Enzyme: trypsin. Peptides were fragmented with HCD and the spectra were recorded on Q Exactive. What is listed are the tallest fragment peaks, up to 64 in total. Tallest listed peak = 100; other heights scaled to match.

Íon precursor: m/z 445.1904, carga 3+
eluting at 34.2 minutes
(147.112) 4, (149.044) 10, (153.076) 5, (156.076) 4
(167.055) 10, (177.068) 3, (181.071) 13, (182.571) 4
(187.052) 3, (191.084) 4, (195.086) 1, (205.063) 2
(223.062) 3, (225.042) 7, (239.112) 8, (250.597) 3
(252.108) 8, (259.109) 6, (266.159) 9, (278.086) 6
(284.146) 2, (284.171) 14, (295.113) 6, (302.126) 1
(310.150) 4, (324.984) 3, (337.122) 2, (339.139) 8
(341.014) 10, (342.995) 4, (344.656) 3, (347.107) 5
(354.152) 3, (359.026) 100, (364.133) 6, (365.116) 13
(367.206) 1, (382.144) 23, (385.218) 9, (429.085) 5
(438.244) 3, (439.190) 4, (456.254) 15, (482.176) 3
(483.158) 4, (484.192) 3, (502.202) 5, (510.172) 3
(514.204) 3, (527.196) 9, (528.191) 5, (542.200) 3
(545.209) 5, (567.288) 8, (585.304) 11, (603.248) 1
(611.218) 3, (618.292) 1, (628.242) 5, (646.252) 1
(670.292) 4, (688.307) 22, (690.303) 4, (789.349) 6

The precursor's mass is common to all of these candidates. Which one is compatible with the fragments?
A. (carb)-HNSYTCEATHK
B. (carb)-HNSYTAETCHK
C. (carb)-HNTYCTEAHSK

(carb)-HNSYTCEATHK (A). b and y ion matches: 13 for A, 10 for B and 5 for C.

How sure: probable
Assigned peaks: 147.112 is y1, 284.171 is y2, 385.218 is y3, 456.254 is y4, 585.304 is y5, 688.307 is y6, 344.656 is y6(2+), 789.349 is y7, 181.071 is b1, 295.113 is b2, 382.144 is b3, 545.209 is b4, 646.252 is b5, 266.159 is y2-H2O, 367.206 is y3-H2O, 438.244 is y4-H2O, 567.288 is y5-H2O, 284.146 is y5-H2O(2+), 670.292 is y6-H2O, 278.086 is b2-NH3, 364.133 is b3-H2O, 365.116 is b3-NH3, 182.571 is b3-H2O(2+), 527.196 is b4-H2O, 628.242 is b5-H2O, 153.076 is a1, 354.152 is a3, 439.190 is prec-H2O(3+), 177.068 is int(TC-CO), 187.052 is int(TC-H2O), 205.063 is int(TC), 239.112 is int(TH), 310.150 is int(ATH)